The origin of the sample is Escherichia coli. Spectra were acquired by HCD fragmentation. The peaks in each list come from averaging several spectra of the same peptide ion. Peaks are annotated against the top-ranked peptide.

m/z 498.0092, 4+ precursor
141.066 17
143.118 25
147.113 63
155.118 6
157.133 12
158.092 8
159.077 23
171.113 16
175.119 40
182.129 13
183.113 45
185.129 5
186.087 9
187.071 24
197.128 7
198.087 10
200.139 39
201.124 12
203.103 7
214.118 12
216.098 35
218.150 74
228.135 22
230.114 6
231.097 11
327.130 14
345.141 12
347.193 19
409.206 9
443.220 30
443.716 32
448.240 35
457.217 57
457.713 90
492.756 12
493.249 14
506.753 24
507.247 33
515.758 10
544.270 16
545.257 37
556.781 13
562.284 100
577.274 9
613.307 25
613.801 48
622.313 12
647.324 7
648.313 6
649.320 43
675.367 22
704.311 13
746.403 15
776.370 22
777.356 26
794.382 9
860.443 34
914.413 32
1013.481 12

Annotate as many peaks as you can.
147.113 = y1; 157.133 = int(AL-CO); 158.092 = int(NA-CO); 185.129 = int(AL); 186.087 = int(NA); 198.087 = int(NT-H2O); 200.139 = a2; 201.124 = y2-NH3; 203.103 = int(TE-CO); 214.118 = int(VN); 216.098 = int(NT); 218.150 = y2; 228.135 = b2; 230.114 = int(TQ); 231.097 = int(TE); 327.130 = int(NTE-H2O); 345.141 = int(NTE); 347.193 = y3; 448.240 = y4; 457.217 = b8-H2O++; 457.713 = b8-NH3++; 506.753 = b9-H2O++; 507.247 = b9-NH3++; 515.758 = b9++; 544.270 = y5-H2O; 545.257 = y5-NH3; 556.781 = b10-NH3++; 562.284 = y5; 577.274 = b5-NH3; 613.307 = b11-H2O++; 613.801 = b11-NH3++; 622.313 = b11++; 647.324 = b6-H2O; 648.313 = b6-NH3; 649.320 = b12-NH3++; 675.367 = y6; 746.403 = y7; 776.370 = b7-H2O; 777.356 = b7-NH3; 794.382 = b7; 860.443 = y8; 914.413 = b8-NH3; 1013.481 = b9-NH3

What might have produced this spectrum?
QVTQHAEHVVNALNTEAK (0.99)